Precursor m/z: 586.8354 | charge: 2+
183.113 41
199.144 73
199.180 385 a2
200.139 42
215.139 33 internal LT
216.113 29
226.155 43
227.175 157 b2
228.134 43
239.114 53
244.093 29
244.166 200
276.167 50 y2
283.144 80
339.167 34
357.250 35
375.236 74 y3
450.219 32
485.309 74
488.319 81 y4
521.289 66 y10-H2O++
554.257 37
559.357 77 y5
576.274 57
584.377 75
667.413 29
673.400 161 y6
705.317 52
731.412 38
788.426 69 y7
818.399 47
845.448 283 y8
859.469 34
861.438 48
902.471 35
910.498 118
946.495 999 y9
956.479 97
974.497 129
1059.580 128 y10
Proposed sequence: ILTGDNALVTR
Confidence: confident, 99%
Mods: none; Chemical formula: C50H89N15O17; Intensity explained: 62%; Bond coverage: 9 of 10; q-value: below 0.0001; Protein: Magnesium-transporting ATPase, P-type 1 (mgt, Q8KEQ5); Neutral mass: 1171.656 Da; Residues the ladder does not order: T10-R11
Further peaks fit a co-eluting peptide: VVDQM[Oxidation]VGALPK (2+, m/z 586.82): b2 199.144, y2 244.166, y3 357.250, y5 485.309, y6 584.377, y7 731.412, y8 859.469, y9 974.497

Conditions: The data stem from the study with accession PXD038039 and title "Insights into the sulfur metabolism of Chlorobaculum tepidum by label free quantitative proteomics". This one is from Chlorobaculum tepidum TLS. Protease for the digest: trypsin. Fragmentation by HCD.